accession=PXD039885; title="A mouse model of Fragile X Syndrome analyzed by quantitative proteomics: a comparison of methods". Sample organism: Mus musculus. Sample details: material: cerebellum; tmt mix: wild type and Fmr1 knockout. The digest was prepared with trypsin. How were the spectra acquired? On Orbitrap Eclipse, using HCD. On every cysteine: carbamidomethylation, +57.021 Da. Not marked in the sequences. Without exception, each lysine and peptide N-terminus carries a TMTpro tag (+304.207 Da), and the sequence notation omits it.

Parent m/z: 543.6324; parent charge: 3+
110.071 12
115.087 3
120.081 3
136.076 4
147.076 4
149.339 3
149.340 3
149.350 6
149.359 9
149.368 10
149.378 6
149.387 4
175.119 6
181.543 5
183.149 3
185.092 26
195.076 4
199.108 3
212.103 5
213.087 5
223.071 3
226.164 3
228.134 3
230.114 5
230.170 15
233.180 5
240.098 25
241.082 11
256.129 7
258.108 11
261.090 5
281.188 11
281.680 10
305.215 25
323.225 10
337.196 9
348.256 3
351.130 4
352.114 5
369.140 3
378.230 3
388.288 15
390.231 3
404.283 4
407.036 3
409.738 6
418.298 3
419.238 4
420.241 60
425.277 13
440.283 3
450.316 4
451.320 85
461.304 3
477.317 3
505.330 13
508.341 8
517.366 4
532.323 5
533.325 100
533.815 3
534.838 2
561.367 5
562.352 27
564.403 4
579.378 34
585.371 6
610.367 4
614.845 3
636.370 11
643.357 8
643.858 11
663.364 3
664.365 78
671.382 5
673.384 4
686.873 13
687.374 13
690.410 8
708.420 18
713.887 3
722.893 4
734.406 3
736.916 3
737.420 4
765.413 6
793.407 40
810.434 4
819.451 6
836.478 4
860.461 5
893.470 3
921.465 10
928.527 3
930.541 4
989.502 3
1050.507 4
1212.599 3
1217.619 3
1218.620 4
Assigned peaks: y1 (451.320) | y1²⁺ (226.164) | y2 (579.378) | y3 (708.420) | y4 (836.478) | b1 (420.241) | b2 (533.325) | b3 (664.365) | b4 (793.407) | b5 (921.465) | b6 (1050.507) | y2-H2O (561.367) | y2-NH3 (562.352) | y2-NH3²⁺ (281.680) | y3-H2O (690.410) | y4-NH3 (819.451) | y4-H2O²⁺ (409.738) | a2 (505.330) | a3 (636.370) | a4 (765.413) | a5 (893.470) | internal EQ-CO (230.114) | internal EQ-H2O (240.098) | internal EQ (258.108) | internal ME (261.090) | intact tag (305.215)
Peptide call: DIMEQEQK (0.99)
PTMs: only the fixed ones | Molecular formula: C57[13C]14H119N13[15N]4O23S | Calculated monoisotopic mass: 1627.8737 Da | Mass error: +1.1 ppm | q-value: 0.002 | From protein: Calmodulin-regulated spectrin-associated protein 2 (Camsap2, Q8C1B1) | Position in protein: 194-201